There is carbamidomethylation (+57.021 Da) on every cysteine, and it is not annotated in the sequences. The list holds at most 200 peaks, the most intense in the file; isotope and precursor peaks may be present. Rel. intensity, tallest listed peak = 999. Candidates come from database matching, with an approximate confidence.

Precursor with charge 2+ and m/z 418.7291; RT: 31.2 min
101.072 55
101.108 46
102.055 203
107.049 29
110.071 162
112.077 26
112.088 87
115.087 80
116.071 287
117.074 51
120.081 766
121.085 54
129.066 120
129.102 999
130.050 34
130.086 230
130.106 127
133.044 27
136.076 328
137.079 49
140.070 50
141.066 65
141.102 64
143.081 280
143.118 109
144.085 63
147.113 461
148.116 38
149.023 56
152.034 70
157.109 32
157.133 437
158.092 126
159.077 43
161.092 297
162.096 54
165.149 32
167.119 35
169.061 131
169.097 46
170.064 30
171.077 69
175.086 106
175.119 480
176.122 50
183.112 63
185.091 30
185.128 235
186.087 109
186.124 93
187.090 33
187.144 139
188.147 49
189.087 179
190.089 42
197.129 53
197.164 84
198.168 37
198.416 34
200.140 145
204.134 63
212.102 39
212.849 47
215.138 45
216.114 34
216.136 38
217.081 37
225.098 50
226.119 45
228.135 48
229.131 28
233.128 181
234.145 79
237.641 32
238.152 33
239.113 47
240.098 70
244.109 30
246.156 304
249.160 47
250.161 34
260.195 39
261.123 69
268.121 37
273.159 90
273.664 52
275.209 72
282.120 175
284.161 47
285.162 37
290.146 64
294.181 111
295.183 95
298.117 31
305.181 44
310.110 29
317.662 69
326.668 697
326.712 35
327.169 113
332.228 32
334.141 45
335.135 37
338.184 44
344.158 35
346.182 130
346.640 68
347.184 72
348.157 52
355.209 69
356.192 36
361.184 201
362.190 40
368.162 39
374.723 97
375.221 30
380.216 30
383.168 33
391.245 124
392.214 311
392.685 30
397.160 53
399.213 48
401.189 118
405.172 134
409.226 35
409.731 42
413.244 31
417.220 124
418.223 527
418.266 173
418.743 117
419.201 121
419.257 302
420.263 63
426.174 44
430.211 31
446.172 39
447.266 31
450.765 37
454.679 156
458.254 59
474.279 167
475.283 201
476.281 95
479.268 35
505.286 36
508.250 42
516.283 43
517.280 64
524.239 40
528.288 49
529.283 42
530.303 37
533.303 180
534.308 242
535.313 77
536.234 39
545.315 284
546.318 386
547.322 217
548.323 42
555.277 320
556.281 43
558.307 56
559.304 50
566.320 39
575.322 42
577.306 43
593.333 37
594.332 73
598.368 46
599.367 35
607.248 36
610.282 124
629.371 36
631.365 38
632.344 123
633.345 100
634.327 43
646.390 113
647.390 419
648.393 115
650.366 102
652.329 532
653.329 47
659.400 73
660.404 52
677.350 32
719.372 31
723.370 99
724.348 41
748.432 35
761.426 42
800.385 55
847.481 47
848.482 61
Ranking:
* IAPYSASK [99%]
Molecular formula: C38H61N9O12; Error: -0.4 ppm; Share of listed intensity explained: 26%; Cleavages seen: 7 of 7; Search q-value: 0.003; Protein match: 11-beta-hydroxysteroid dehydrogenase 1 (Hsd11b1, P50172); Location: 180-187; Species: Mus musculus; Peptide ends: one end was not made by the enzyme
Fragment annotation: y(1) 147.113, y(2) 234.145, y(3) 305.181, y(4) 392.214, y(5) 555.277, y(6) 652.329, y(6)++ 326.668, y(7) 723.370, b(2) 185.128, y(1)-H2O 129.102, y(1)-NH3 130.086, y(2)-H2O 216.136, y(6)-H2O++ 317.662, b(2)-H2O 167.119, a(2) 157.133, int(PYS) 348.157, Imm-K 101.108, Imm-Y 136.076, y(1)-H2O 13C 130.106, Imm-Y 13C 137.079, y(1) 13C 148.116, y(6)++ 13C 327.169, y(5) 13C 556.281, y(6) 13C 653.329

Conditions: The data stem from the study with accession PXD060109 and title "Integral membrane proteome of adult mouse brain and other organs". Sample origin: Mus musculus. The sample: genotype: wild type; material: kidney; extract: integral membrane fraction (carbonate-extracted); time: adult. The protease here was trypsin.